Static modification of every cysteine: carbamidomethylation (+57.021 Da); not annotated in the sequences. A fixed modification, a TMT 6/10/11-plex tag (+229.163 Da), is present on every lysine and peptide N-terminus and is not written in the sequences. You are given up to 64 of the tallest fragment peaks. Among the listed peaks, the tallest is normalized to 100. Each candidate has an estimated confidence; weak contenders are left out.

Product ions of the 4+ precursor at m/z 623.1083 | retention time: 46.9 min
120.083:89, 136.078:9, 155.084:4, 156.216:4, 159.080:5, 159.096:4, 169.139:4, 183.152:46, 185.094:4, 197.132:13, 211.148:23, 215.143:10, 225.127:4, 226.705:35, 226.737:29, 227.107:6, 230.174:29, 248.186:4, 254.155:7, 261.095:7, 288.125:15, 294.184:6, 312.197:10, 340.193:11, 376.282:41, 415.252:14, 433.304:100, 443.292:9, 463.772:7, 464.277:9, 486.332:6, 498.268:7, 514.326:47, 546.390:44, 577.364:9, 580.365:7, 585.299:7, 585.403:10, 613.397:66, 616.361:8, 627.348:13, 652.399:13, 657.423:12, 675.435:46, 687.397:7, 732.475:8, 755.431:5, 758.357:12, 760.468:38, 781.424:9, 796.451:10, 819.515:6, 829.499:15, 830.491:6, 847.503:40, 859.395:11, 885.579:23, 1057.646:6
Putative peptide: GVGAVFSPITGEMEPIEIGK
Est. probability: 99%
Modified residues: only the fixed ones
Formula: C107[13C]8H187N23[15N]2O33S
Monoisotopic mass: 2488.3653 Da
Precursor mass error: +15.6 ppm
Bond coverage: 11 of 19
Order taken from the database: G1-G3, P8-I9, T10-E14, P15-I16
Peak identities: 376.28 -> y1+, 433.30 -> y2+, 546.39 -> y3+, 675.44 -> y4+, 885.58 -> y6+, 443.29 -> b3+, 514.33 -> b4+, 613.40 -> b5+, 760.47 -> b6+, 847.50 -> b7+, 1057.65 -> b9+, 657.42 -> y4-H2O+, 829.50 -> b7-H2O+, 486.33 -> a4+, 585.40 -> a5+, 732.48 -> a6+, 819.52 -> a7+, 159.08 -> int(TG), 183.15 -> int(PI-CO), 185.09 -> int(SP), 197.13 -> int(IT-H2O), 211.15 -> int(PI), 215.14 -> int(IT), 227.11 -> int(EP), 261.10 -> int(EM), 288.13 -> int(TGE), 294.18 -> int(PIT-H2O), 312.20 -> int(PIT), 340.19 -> int(EPI), 498.27 -> int(PITGE), 120.08 -> F immonium, 230.17 -> tag ion, 830.49 -> b7-H2O+ isotope

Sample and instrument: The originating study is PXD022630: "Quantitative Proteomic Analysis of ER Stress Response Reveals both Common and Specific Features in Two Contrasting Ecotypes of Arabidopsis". In terms of species, the sample is from Arabidopsis thaliana. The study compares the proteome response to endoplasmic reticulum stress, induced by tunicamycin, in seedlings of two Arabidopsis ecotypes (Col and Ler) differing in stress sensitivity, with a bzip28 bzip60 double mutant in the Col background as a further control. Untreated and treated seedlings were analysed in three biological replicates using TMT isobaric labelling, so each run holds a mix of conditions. The sample: material: whole seedlings. The digestion used trypsin. Note that the data were acquired on Q Exactive with HCD fragmentation.